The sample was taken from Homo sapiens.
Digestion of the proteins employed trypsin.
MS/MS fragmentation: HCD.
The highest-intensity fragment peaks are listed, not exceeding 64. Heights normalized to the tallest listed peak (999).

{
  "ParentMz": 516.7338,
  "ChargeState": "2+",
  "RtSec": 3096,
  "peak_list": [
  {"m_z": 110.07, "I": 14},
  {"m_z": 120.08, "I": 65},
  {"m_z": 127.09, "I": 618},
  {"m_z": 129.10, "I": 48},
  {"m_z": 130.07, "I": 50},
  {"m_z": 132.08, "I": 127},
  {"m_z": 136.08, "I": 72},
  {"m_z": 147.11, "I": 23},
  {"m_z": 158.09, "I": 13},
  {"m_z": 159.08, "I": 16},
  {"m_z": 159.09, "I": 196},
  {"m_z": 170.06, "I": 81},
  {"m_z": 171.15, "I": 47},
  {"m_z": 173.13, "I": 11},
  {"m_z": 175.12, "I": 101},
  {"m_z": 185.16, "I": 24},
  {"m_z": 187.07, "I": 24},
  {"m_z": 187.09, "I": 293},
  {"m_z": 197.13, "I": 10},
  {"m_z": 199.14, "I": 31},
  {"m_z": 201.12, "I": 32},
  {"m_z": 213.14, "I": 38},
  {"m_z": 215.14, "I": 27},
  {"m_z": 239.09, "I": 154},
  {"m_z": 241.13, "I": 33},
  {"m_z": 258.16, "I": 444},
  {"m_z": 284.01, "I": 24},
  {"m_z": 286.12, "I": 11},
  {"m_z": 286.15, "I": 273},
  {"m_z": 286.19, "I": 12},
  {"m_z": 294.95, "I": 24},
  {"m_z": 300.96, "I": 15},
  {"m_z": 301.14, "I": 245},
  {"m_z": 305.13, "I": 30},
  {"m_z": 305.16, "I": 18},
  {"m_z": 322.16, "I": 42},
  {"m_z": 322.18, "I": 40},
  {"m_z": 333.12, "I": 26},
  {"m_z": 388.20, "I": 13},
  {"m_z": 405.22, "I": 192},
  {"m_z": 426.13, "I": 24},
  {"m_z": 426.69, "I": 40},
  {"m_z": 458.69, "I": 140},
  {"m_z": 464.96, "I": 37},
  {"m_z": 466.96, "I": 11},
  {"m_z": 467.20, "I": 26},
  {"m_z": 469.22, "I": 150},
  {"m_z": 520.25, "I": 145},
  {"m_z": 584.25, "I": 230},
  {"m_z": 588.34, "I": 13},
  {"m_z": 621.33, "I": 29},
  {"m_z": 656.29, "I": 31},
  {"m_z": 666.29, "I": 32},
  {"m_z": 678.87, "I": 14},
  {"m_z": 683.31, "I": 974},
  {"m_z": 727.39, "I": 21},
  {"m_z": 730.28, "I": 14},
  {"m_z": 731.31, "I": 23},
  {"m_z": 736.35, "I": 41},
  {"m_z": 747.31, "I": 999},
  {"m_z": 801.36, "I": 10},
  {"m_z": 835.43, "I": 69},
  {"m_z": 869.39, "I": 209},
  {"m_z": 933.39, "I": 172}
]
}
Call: VWYDM[Oxidation]FR
How sure: almost certain
Mods: oxidation on M5 | Chemical formula: C49H65N11O12S | Calculated monoisotopic mass: 1031.4535 Da | Cleavages seen: 6 of 6 | Taxon: Homo sapiens | Order not shown by the fragments: none
Peak identities: 120.08 [imm F], 136.08 [imm Y], 158.09 [y1-NH3+], 159.09 [imm W], 175.12 [y1+], 258.16 [a2+], 286.15 [b2+], 305.16 [y2-NH3+], 322.18 [y2+], 405.22 [y3-CH4SO+], 426.13 [int. YDM[Oxidation]], 458.69 [y6-NH3++], 467.20 [y6++], 469.22 [y3+], 520.25 [y4-CH4SO+], 584.25 [y4+], 683.31 [y5-CH4SO+], 730.28 [y5-NH3+], 747.31 [y5+], 869.39 [y6-CH4SO+], 933.39 [y6+]